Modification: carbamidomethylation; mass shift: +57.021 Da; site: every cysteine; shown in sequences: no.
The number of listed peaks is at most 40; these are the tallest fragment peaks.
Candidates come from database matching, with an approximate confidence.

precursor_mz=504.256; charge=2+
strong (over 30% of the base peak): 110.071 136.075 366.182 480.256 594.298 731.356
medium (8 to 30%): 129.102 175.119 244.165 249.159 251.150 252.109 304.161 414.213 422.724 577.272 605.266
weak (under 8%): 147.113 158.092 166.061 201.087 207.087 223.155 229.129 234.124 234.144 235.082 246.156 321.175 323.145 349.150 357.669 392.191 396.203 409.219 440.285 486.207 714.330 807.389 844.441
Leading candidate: YLHNAYAR (0.99)
Modifications: none; Calculated mass: 1006.4985 Da; Intensity explained: 86%; Bonds covered: 7 of 7; From protein: Chloride intracellular channel protein 2 (CLIC2, O15247); Order not fixed by the main ion series: none
Assigned peaks: 110.071 is imm(H); 136.075 is imm(Y); 158.092 is y1-NH3; 175.119 is y1; 223.155 is int(LH-CO); 229.129 is y2-NH3; 246.156 is y2; 249.159 is a2; 251.150 is int(LH); 252.109 is int(HN); 323.145 is int(HNA); 349.150 is int(NAY); 357.669 is y6-NH3^2; 366.182 is y6^2; 392.191 is y3-NH3; 396.203 is b3-H2O; 409.219 is y3; 414.213 is b3; 422.724 is y7^2; 480.256 is y4; 486.207 is int(HNAY); 577.272 is y5-NH3; 594.298 is y5; 714.330 is y6-NH3; 731.356 is y6; 844.441 is y7

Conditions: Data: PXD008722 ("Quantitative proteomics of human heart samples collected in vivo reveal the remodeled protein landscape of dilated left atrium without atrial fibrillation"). Taxonomy: Homo sapiens. Sample details: material: right atrium biopsy; clinical group: mitral valve regurgitation; fraction: 4. Digestion was done with trypsin. Instrument and fragmentation method: Q Exactive, HCD.